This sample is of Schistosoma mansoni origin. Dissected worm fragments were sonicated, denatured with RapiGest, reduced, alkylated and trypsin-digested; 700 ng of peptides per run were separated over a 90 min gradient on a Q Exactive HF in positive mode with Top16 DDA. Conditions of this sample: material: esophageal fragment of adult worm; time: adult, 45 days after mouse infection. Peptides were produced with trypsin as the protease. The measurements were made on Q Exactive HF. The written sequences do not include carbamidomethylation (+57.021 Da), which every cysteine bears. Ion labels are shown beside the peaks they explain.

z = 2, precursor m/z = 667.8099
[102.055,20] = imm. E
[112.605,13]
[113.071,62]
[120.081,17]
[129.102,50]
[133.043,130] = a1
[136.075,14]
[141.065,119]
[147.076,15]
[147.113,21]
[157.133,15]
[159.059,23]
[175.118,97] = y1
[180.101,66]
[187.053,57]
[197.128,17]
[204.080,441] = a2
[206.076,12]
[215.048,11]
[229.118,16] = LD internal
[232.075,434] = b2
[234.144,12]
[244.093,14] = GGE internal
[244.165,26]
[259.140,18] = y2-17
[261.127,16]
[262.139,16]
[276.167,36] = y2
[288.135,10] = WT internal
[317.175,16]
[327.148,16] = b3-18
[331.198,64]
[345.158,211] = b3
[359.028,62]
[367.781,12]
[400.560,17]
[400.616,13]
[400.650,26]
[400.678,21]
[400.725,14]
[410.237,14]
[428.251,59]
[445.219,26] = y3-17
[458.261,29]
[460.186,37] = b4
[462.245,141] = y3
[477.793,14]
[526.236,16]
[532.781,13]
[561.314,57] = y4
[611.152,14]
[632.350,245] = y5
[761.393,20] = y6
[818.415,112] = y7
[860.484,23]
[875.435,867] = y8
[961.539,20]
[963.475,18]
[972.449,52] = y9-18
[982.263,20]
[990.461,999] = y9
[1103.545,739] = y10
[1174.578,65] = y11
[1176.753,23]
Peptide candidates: {"CALDGGEAVWTR": "firm, 99%"}
Mods: only the fixed ones
Mass error: -2.4 ppm
Explained intensity: 82%
Neutral mass: 1333.605 Da
Residues the ladder does not order: none